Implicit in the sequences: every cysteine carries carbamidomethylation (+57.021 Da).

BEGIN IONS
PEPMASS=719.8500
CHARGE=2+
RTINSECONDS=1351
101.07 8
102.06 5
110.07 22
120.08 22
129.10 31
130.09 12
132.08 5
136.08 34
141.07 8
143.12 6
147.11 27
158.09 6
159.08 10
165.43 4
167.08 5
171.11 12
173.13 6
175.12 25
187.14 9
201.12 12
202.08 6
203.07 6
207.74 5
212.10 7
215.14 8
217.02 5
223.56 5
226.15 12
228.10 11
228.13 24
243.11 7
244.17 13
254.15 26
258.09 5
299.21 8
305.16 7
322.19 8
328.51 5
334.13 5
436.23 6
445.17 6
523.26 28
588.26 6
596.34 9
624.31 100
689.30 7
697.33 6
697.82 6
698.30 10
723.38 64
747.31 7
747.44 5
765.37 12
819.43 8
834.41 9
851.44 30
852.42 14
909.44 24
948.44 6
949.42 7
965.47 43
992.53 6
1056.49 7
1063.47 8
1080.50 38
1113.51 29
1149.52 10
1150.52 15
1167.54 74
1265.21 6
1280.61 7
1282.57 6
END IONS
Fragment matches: 101.07 = Q immonium, 120.08 = F immonium, 141.07 = b2-18, 158.09 = y1-17, 159.08 = b2, 173.13 = int. IS-28, 175.12 = y1, 187.14 = int. TI-28, 201.12 = int. IS, 202.08 = int. SN, 203.07 = int. SD, 215.14 = int. TI, 228.13 = int. QV, 243.11 = int. NQ, 244.17 = a3, 254.15 = b3-18, 305.16 = y2-17, 322.19 = y2, 436.23 = y3, 523.26 = y4, 588.26 = b6, 624.31 = y5, 723.38 = y6, 834.41 = y7-17, 851.44 = y7, 948.44 = y8-17, 965.47 = y8, 1063.47 = y9-17, 1080.50 = y9, 1149.52 = y10-18, 1150.52 = y10-17, 1167.54 = y10, 1280.61 = y11
Best candidate: GTISDNQVTSNFR
How sure: near certain, 99%
Chemical formula: C59H95N19O23
Theoretical neutral mass: 1437.6848 Da
Bonds covered: 11 of 12
Protein: Exported protein 3 (PF3D7_1024800, Q8IJF6)
Organism: Plasmodium falciparum

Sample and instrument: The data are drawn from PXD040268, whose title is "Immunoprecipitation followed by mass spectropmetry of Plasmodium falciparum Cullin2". Species sampled: Plasmodium falciparum 3D7. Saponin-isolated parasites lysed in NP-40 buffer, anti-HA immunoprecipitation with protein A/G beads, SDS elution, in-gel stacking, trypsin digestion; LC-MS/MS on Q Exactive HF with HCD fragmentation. Conditions of this sample: material: asexual blood-stage parasites (saponin-isolated); extract: anti-HA immunoprecipitate. Proteolysis: trypsin. MS/MS on Q Exactive HF, fragmentation by HCD.